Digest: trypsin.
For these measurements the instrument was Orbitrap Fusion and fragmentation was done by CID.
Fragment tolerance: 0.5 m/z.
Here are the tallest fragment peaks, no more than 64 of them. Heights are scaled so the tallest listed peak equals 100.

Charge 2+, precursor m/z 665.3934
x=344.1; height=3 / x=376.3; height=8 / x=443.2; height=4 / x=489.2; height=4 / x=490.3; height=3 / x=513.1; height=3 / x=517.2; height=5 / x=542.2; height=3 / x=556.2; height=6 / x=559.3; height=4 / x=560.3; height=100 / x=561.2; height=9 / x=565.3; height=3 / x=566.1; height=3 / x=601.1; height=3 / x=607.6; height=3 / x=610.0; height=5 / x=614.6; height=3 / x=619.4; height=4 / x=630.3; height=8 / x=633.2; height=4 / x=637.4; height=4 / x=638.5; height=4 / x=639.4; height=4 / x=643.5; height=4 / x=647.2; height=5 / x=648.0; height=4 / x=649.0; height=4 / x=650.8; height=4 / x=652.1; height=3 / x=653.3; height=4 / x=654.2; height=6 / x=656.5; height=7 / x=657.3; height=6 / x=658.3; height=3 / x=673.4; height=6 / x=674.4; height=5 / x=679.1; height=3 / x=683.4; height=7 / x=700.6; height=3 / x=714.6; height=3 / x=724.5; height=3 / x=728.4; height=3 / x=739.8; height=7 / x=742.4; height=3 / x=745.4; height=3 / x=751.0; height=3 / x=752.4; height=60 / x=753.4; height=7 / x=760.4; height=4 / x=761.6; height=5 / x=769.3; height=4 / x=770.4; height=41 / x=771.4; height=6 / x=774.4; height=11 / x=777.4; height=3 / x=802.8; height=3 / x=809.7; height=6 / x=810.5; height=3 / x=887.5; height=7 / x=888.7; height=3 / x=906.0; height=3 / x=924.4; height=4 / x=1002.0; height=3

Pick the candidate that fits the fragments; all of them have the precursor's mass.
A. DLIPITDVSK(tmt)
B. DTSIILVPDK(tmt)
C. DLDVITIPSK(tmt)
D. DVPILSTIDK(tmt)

C, namely DLDVITIPSK(tmt). Series b and y, matched ions: 3 for A, 4 for B, 11 for C and 3 for D.

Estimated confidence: almost certain, 99%
Labelled peaks: 560.3 = y3+, 752.4 = b7-H2O+, 770.4 = b7+, 774.4 = y5+, 561.2 = y3+ isotope, 376.3 = y1+, 753.4 = b7-H2O+ isotope, 887.5 = y6+, 556.2 = b5+, 673.4 = y4+, 771.4 = b7+ isotope, 639.4 = b6-H2O+, 443.2 = b4+, 344.1 = b3+, 888.7 = y6+ isotope